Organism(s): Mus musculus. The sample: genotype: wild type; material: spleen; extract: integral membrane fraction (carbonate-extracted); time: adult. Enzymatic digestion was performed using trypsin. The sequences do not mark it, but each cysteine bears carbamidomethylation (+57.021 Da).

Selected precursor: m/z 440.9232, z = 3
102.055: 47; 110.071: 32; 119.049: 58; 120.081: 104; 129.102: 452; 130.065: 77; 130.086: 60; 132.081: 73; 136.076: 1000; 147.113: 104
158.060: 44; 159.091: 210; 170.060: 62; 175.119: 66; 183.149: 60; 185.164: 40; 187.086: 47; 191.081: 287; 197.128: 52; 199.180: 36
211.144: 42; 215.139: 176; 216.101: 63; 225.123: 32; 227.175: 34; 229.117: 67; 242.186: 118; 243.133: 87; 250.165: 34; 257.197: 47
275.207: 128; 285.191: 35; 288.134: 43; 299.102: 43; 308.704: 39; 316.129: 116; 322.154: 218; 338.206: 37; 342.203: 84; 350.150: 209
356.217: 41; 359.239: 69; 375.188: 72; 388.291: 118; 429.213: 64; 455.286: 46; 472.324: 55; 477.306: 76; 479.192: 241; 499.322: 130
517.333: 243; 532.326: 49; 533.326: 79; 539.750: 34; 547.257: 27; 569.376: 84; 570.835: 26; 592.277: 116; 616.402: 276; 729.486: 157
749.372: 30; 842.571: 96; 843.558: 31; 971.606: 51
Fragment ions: 147.113 y1; 275.207 y2; 388.291 y3; 517.333 y4; 616.402 y5; 308.704 y5²⁺; 729.486 y6; 842.571 y7; 971.606 y8; 350.150 b2; 479.192 b3; 592.277 b4; 129.102 y1-H2O; 130.086 y1-NH3; 257.197 y2-H2O; 499.322 y4-H2O; 250.165 y4-H2O²⁺; 477.306 y8-H2O²⁺; 570.835 y9-NH3²⁺; 322.154 a2; 199.180 int(LL-CO); 215.139 int(EL-CO); 225.123 int(EL-H2O); 227.175 int(LL); 229.117 int(VE); 242.186 int(LK); 243.133 int(EL); 288.134 int(WE-CO); 316.129 int(WE); 338.206 int(ELL-H2O); 342.203 int(LVE); 356.217 int(ELL); 429.213 int(WEL); 455.286 int(ELLV); 102.055 immonium E; 136.076 immonium Y; 159.091 immonium W
What it could be:
#1 YWELLVELKK, 99%
Modifications: none
Share of listed intensity explained: 75%
Bond coverage: 8 of 9
Observed mass: 1319.748 Da
Residues whose order the peaks leave open: Y1-W2